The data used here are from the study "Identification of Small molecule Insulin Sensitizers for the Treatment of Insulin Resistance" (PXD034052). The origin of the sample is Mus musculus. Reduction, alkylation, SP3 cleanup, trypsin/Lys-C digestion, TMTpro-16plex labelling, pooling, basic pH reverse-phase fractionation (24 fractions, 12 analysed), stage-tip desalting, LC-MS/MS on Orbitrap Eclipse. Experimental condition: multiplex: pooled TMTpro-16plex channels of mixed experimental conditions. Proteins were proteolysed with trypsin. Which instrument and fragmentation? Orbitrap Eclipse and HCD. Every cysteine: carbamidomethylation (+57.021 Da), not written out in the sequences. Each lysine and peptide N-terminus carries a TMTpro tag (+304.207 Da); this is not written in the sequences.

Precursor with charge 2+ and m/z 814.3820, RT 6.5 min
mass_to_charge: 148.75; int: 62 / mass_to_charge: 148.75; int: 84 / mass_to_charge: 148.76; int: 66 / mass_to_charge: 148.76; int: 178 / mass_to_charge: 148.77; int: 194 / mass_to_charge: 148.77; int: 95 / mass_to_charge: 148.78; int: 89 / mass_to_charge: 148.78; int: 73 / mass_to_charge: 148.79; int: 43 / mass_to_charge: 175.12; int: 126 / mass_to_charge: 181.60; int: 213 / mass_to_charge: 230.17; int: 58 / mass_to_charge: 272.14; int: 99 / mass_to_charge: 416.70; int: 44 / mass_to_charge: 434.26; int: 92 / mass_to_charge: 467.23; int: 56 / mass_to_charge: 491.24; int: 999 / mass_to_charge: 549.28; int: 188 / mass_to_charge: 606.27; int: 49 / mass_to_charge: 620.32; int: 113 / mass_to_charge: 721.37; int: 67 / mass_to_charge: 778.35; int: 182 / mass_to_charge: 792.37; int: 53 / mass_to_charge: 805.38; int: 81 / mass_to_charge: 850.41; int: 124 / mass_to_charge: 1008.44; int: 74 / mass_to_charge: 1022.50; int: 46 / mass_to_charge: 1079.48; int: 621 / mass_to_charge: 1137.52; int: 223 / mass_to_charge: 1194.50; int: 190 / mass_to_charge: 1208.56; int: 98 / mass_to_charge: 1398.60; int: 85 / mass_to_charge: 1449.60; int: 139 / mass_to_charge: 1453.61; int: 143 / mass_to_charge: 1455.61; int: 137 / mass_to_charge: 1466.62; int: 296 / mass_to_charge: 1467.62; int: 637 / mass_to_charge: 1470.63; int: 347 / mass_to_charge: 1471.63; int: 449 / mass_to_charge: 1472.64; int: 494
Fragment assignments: 175.12 [y1] | 491.24 [y4] | 606.27 [y5] | 778.35 [y7] | 1008.44 [y9] | 1079.48 [y10] | 1194.50 [y11] | 434.26 [b1] | 549.28 [b2] | 620.32 [b3] | 721.37 [b4] | 850.41 [b5] | 1022.50 [b7] | 1137.52 [b8] | 1208.56 [b9] | 272.14 [y2-NH3] | 805.38 [p-H2O 2+]
Interpretation: EDATETADAMNR [0.99]
PTMs: only the fixed ones
Share of listed intensity explained: 46%
Backbone bonds with an ion: 9 of 11
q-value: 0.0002
Protein match: Myosin-9 (Myh9, Q8VDD5)
Protein positions: 1901-1912
Organism: Mus musculus
Precursor neutral mass: 1626.749 Da
Order taken from the database: T6-A7, M10-N11